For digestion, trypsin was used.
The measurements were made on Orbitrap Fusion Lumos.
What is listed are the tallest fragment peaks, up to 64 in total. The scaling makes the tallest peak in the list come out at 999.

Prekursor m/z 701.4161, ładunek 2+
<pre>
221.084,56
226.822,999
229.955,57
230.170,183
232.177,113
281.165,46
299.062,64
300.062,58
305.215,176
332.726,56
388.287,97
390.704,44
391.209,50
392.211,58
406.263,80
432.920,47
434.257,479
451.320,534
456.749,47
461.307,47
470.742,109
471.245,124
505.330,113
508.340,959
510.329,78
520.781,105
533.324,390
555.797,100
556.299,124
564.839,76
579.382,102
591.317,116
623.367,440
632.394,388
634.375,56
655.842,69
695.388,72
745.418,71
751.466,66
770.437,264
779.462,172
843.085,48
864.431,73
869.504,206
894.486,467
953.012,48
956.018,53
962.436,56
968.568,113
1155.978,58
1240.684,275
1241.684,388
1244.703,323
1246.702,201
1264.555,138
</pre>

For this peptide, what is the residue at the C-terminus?
Lysine [K].

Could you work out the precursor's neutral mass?
Result 1400.818 Da; calc: (m/z − 1.00728) × 2.

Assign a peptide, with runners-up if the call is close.
(tmtpro)-EVVFN(deam)GK(tmtpro)
Estimated probability: 0.99

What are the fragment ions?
[(508.34, "y2+"), (451.32, "y1+"), (434.26, "b1+"), (894.49, "b5+"), (623.37, "y3+"), (533.32, "b2+"), (632.39, "b3+"), (770.44, "y4+"), (869.50, "y5+"), (305.22, "whole tag"), (779.46, "b4+"), (968.57, "y6+"), (505.33, "a2+"), (406.26, "a1+"), (751.47, "a4+")]

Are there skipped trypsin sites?
Missed cleavages: none.

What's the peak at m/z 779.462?
It is b4+ at m/z 779.462: the first 4 residues (EVVF), charge 1+.

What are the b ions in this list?
b1, b2, b3, b4 and b5.